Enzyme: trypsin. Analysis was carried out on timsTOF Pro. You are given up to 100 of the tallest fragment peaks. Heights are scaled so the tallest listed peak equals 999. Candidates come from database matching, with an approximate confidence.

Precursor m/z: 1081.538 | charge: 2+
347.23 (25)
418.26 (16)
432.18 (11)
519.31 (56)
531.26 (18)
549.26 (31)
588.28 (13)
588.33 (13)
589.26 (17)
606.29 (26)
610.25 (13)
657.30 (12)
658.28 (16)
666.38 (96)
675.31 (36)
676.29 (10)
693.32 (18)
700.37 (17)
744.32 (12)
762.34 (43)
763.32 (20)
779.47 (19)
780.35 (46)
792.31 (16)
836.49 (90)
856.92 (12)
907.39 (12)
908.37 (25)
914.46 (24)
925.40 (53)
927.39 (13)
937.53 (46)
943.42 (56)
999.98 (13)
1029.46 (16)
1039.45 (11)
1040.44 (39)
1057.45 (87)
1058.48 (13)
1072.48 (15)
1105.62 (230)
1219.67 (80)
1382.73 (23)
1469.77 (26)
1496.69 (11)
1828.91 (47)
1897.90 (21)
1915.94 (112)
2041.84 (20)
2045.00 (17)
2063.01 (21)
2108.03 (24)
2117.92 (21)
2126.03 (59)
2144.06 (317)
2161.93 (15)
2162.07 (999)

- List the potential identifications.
  VFSNTGSSYNPATGIFTATVK
Confidence: 0.99

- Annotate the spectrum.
  m/z 347.23: y3
m/z 418.26: y4
m/z 519.31: y5
m/z 531.26: b5-H2O
m/z 549.26: b5
m/z 588.28: b6-H2O
m/z 589.26: b6-NH3
m/z 606.29: b6
m/z 666.38: y6
m/z 675.31: b7-H2O
m/z 676.29: b7-NH3
m/z 693.32: b7
m/z 762.34: b8-H2O
m/z 763.32: b8-NH3
m/z 779.47: y7
m/z 780.35: b8
m/z 836.49: y8
m/z 925.40: b9-H2O
m/z 937.53: y9
m/z 943.42: b9
m/z 1029.46: a10
m/z 1039.45: b10-H2O
m/z 1040.44: b10-NH3
m/z 1057.45: b10
m/z 1105.62: y11
m/z 1219.67: y12
m/z 1382.73: y13
m/z 1469.77: y14
m/z 1496.69: b15
m/z 1828.91: y18
m/z 1897.90: y19-H2O
m/z 1915.94: y19
m/z 2045.00: y20-H2O
m/z 2063.01: y20
m/z 2162.07: precursor

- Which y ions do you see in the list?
  y3, y4, y5, y6, y7, y8, y9, y11, y12, y13, y14, y18, y19 and y20.

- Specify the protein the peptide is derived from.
  Complement C1q-like protein 2 (LOC115171125, A0A673WKE1, Salmo trutta), residues 124 to 144 (other genes whose proteins hold it: 1).

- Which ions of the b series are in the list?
  b5, b6, b7, b8, b9, b10 and b15.